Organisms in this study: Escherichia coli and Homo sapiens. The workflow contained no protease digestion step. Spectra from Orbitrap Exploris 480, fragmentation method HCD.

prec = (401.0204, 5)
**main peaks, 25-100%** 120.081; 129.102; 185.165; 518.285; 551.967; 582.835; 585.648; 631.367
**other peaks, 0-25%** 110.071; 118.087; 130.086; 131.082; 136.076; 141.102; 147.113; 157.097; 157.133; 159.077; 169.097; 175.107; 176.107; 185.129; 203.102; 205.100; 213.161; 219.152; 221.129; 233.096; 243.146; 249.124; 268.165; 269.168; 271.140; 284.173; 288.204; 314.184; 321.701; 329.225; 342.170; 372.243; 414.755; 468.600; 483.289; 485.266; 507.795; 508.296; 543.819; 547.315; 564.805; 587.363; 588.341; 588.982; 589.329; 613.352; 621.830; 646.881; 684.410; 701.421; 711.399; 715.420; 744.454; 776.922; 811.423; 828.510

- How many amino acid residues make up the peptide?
  19 residues long.

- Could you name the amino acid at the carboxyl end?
  Residue: valine (V).

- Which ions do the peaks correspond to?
  y1 = 118.087; y6 = 587.363; y7 = 715.420; y8 = 828.510; y8++ = 414.755; y9++ = 483.289; y11++ = 547.315; y12++ = 582.835; y13++ = 646.881; y14++ = 711.399; y15++ = 776.922; y15+++ = 518.285; y16+++ = 551.967; y17+++ = 585.648; a2 = 219.152; internal GGAK = 314.184; imm(H) = 110.071; imm(F) = 120.081

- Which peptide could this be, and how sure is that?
  VFTTMEKAGAHLQGGAKRV 0.99

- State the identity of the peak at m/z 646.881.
  The peak at m/z 646.881 is assigned to y13++, which represents the last 13 residues (KAGAHLQGGAKRV), charge 2+.

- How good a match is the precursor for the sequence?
  Error +1.5 ppm vs. calculated m/z 401.0198.